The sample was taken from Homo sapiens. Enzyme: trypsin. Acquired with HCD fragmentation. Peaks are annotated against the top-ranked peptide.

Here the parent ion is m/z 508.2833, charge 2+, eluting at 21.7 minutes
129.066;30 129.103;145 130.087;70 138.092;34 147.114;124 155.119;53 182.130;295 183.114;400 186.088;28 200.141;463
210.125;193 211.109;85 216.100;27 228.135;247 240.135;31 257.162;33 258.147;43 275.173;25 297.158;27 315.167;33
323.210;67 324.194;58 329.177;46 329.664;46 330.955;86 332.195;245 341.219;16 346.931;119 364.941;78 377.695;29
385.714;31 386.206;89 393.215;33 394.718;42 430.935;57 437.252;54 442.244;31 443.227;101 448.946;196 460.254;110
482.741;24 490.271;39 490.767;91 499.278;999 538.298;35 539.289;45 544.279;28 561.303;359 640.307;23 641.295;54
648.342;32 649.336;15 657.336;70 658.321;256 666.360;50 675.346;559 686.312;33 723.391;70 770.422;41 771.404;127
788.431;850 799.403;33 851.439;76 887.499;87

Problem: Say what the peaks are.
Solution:
  499.278 parent-H2O^2
  788.431 y7
  675.346 y6
  200.141 a2
  561.303 y5
  658.321 y6-NH3
  228.135 b2
  332.195 y3
  210.125 b2-H2O
  129.103 y1-H2O
  771.404 y7-NH3
  147.114 y1
  460.254 y4
  443.227 y4-NH3
  386.206 y7-NH3^2
  887.499 y8
  211.109 b2-NH3
  851.439 b8-H2O
  130.087 y1-NH3
  657.336 y6-H2O
  323.210 b3-H2O
  324.194 b3-NH3
  437.252 b4-H2O
  666.360 b6-H2O
  329.664 y6-NH3^2
  539.289 b5-NH3
  258.147 y2-NH3
  394.718 y7^2
  770.422 y7-H2O
  538.298 b5-H2O
  315.167 y3-NH3
  257.162 y2-H2O
  442.244 y4-H2O
  385.714 y7-H2O^2
  186.088 int QG
  544.279 y5-NH3
  216.100 int NT
  275.173 y2
  341.219 b3

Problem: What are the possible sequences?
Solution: QVLNTQGQK, 99%